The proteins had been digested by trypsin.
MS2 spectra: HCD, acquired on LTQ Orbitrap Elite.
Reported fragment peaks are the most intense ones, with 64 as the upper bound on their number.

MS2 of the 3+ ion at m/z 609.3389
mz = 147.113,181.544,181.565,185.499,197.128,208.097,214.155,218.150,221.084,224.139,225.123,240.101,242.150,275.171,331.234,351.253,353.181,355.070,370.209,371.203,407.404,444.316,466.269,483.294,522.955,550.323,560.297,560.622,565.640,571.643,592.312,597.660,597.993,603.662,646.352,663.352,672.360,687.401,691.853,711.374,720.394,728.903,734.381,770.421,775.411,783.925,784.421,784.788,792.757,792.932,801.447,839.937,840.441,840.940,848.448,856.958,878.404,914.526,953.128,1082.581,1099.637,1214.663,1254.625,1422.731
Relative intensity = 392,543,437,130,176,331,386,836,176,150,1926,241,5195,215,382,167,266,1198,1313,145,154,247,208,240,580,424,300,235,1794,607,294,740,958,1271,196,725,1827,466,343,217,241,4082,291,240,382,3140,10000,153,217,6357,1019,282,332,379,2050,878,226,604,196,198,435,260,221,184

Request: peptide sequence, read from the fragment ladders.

The uncharged mass of the precursor at m/z 609.3389 (3+) is 1824.995 Da.

y ions: C-terminus first, starting mass water plus a proton (19.018):
y1 147.113: +128.095 = K
y2 218.150: +71.037 = A
y3 331.234: +113.084 = L/I
y4 444.316: +113.082 = L/I
y6 687.401: +243.085 = a gap that fits D + Q, or E + N, or G + W (order open)
y7 801.447: +114.046 = N
y8 914.526: +113.079 = L/I
y9 1099.637: +185.111 = K(+57.02)
y10 1214.663: +115.026 = D
Last y ion to whole peptide (MH+): 611.34 = an open gap

Series: b; read from: N-terminus; start: a proton (1.007):
b2 242.150: +241.143 = a gap that fits L/I + Q (order open)
b3 370.209: +128.059 = Q
b4 483.294: +113.085 = L/I

Given the precursor mass, the b ion at 483.294 and the y ion at 1214.663 break bonds that are 129.05 apart: E

Reading, N- to C-terminus: [gap 241.143]QLEDK[+57.0215]LN[gap 243.085]LLAK (unresolved stretches are given as masses). Read L as L or I.

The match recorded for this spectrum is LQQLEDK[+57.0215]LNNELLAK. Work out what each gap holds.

LQ weighs 241.143, for the gap of 241.143.
NE weighs 243.086, for the gap of 243.085.
Peptide mass: 1824.995 Da (calculated).

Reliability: good, 90%
Annotation: 147.113 is y1, 218.150 is y2, 331.234 is y3, 444.316 is y4, 687.401 is y6, 801.447 is y7, 914.526 is y8, 1099.637 is y9, 550.323 is y9++, 1214.663 is y10, 672.360 is y11++, 728.903 is y12++, 792.932 is y13++, 856.958 is y14++, 571.643 is y14+++, 242.150 is b2, 370.209 is b3, 483.294 is b4, 691.853 is b11++, 840.441 is b14++, 784.421 is y7-NH3, 663.352 is y11-H2O++, 720.394 is y12-NH3++, 783.925 is y13-H2O++, 848.448 is y14-NH3++, 224.139 is b2-H2O, 225.123 is b2-NH3, 353.181 is b3-NH3, 466.269 is b4-NH3, 214.155 is a2, 603.662 is prec-NH3+++, 840.940 is b14++ isotope